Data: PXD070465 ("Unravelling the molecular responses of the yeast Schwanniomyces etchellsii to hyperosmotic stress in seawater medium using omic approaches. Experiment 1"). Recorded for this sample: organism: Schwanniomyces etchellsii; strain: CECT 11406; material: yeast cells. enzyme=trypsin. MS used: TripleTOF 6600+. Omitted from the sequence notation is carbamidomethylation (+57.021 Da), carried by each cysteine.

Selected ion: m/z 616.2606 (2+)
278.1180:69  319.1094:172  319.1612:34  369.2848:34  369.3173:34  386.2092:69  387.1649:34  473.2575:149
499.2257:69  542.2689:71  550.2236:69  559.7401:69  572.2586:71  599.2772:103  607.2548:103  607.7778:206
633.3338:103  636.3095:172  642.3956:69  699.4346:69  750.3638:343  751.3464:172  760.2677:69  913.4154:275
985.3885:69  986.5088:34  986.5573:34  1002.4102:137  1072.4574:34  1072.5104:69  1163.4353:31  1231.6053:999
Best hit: CGTYNYSRPN [99%]
Modifications: only the fixed ones
Molecular formula: C51H74N16O18S
Monoisotopic mass: 1230.5088 Da
Bonds covered: 5 of 9
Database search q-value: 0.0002
Residues whose order the peaks leave open: C1-T3, Y6-S7, P9-N10
Marked peaks:
278.1180:69(?)  319.1094:172(b(3))  319.1612:34(?)  369.2848:34(?)  369.3173:34(?)  386.2092:69(y(3))  387.1649:34(?)  473.2575:149(?)
499.2257:69(y(8)-NH3^2)  542.2689:71(?)  550.2236:69(?)  559.7401:69(?)  572.2586:71(?)  599.2772:103(?)  607.2548:103(precursor-H2O^2)  607.7778:206(?)
633.3338:103(?)  636.3095:172(y(5))  642.3956:69(?)  699.4346:69(?)  750.3638:343(y(6))  751.3464:172(?)  760.2677:69(?)  913.4154:275(y(7))
985.3885:69(b(8)-NH3)  986.5088:34(?)  986.5573:34(?)  1002.4102:137(b(8))  1072.4574:34(?)  1072.5104:69(?)  1163.4353:31(?)  1231.6053:999(?)